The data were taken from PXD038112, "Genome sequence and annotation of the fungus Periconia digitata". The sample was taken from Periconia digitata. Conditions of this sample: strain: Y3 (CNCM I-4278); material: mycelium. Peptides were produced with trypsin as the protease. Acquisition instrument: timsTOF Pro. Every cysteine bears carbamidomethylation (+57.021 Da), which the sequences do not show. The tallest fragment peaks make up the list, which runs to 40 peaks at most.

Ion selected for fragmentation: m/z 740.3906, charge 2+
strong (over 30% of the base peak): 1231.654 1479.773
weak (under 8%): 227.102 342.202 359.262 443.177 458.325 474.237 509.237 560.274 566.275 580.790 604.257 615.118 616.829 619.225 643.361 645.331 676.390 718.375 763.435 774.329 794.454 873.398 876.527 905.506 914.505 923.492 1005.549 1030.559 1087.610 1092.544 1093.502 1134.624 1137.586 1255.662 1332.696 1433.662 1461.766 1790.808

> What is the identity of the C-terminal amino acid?
Lysine (K)

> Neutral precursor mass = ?
By the relation M = (m/z − 1.00728) × 2, M is 1478.767 Da.

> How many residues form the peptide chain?
Its length is 13 residues.

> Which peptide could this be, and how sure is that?
FTPEEISSMVLVK, probability 99%

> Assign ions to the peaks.
359.262 -> y3 +LVK, 458.325 -> y4 +V, 676.390 -> y6 +SM, 763.435 -> y7 +S, 876.527 -> y8 +I, 1005.549 -> y9 +E, 1231.654 -> y11 +PE, 1332.696 -> y12 +T, 604.257 -> b5, 873.398 -> b8-H2O, 1479.773 -> precursor, 227.102 -> internal-PE

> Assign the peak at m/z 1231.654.
The ion at m/z 1231.654 is y11, corresponding to the last 11 residues (PEEISSMVLVK), charge 1+.

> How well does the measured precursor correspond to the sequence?
The computed m/z is 740.3918; the error is therefore -1.6 ppm.

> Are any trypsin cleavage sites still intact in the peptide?
No missed sites.

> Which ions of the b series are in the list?
b5.